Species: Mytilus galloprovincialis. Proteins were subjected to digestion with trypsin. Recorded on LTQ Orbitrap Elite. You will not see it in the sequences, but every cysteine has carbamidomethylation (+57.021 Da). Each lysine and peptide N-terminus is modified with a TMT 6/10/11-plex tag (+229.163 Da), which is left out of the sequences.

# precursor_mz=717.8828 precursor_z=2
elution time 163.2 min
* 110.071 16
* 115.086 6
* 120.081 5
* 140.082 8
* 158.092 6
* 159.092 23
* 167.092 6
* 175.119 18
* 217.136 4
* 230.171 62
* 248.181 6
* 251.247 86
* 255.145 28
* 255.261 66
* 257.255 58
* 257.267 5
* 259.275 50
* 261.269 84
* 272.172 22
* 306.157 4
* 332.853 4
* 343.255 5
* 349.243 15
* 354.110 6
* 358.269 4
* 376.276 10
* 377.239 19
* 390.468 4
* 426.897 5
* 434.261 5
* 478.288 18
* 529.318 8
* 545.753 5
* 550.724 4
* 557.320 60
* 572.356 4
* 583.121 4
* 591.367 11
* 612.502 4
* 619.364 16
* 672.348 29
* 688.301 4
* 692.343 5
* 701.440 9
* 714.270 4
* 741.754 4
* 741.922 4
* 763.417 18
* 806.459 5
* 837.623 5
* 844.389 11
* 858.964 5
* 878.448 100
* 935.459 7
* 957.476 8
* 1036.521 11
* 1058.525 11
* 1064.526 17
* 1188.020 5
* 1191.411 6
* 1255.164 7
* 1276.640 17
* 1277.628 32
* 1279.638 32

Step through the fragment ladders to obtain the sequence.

Precursor: m/z 717.8828; charge: 2+; neutral mass: 1433.751 Da.

The y series is read from the C-terminus and starts from water plus a proton (19.018):
y1 175.119: +156.101 = R
y2 272.172: +97.053 = P
y4 557.320: +285.148 = a gap (could be E + R, or V + W, in either order)
y5 672.348: +115.028 = D
y7 844.389: +172.041 = a gap (could be D + G, in either order)
y8 957.476: +113.087 = L/I
y9 1058.525: +101.049 = T
How far from the last y ion to MH+? 376.23 = F with the terminal +229.16

From a start of one proton (1.007), the b ions read from the N-terminal end:
b1 377.239: +376.232 = F with the terminal +229.16
b2 478.288: +101.049 = T
b3 591.367: +113.079 = L/I
b5 763.417: +172.050 = a gap (could be D + G, in either order)
b6 878.448: +115.031 = D
b7 1064.526: +186.078 = W
Remaining mass between the last b ion and MH+ - H2O: 352.22 = a stretch of undetermined residues

Given the precursor mass, the b ion at 1064.526 and the y ion at 272.172 break bonds that are 99.07 apart: V

That gives FTL<172.050>DWVPR; these steps do not settle the rest. L is written for L/I.

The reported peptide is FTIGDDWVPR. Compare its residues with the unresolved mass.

- GD: calculated 172.048, observed 172.050
Total: 1433.751 Da calculated, 1433.751 Da from the precursor.

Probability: 99%
Identified fragments:
175.119,y1+
272.172,y2+
557.320,y4+
672.348,y5+
844.389,y7+
957.476,y8+
1058.525,y9+
377.239,b1+
478.288,b2+
591.367,b3+
763.417,b5+
878.448,b6+
1064.526,b7+
158.092,y1-NH3+
255.145,y2-NH3+
349.243,a1+
120.081,imm F
159.092,imm W
230.171,tag ion